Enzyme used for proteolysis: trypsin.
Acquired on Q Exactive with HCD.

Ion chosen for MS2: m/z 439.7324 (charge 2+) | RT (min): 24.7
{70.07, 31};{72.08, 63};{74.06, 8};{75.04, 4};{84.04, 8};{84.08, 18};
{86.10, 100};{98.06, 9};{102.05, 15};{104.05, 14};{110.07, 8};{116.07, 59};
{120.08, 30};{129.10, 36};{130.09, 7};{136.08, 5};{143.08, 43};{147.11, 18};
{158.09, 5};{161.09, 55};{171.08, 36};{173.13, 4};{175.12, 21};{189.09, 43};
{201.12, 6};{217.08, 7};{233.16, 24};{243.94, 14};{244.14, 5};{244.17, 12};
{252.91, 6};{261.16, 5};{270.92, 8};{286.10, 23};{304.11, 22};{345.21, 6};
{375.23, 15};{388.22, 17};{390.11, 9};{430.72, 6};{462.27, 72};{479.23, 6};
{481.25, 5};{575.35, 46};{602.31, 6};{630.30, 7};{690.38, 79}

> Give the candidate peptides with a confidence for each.
* STDLSSIR: 0.99

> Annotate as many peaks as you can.
175.12 [y1 +R]; 375.23 [y3 +SI]; 462.27 [y4 +S]; 575.35 [y5 +L]; 690.38 [y6 +D]; 189.09 [b2 +ST]; 304.11 [b3 +D]; 158.09 [y1-NH3]; 171.08 [b2-H2O]; 286.10 [b3-H2O]; 161.09 [a2]; 430.72 [precursor-H2O^2]; 173.13 [LS-CO internal]; 201.12 [LS internal]; 217.08 [TD internal]; 74.06 [T immonium]; 86.10 [L/I immonium]

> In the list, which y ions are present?
y1, y3, y4, y5 and y6.